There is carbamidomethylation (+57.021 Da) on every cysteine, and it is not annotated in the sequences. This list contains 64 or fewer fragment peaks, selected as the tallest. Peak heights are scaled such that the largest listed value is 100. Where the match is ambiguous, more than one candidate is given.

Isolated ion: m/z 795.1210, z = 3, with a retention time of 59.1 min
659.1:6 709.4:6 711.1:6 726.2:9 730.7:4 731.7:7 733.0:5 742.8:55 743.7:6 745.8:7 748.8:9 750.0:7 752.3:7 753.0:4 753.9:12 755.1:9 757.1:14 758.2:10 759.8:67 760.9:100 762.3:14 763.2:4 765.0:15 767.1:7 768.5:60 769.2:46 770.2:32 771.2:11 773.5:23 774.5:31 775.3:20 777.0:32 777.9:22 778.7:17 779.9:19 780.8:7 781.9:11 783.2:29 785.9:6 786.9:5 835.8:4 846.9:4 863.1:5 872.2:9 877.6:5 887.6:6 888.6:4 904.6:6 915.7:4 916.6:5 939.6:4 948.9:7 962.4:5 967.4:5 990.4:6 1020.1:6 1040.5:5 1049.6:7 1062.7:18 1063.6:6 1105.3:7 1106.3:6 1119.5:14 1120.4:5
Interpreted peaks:
ion	m/z
y8	887.6
b18^2	1062.7
b19^2 +L	1119.5
Assignment: IRTNLLQVCERIPTISTQLK [very likely]
Mods: only the fixed ones; Monoisotopic mass: 2382.3417 Da; Precursor error: -0.2 ppm; Bond coverage: 3 of 19; Precursor neutral mass: 2382.341 Da; Residues whose order the peaks leave open: I1-I12, P13-Q18

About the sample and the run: Digest: trypsin. Which fragmentation method? CID. The fragment scans are low resolution (about ±0.5 m/z).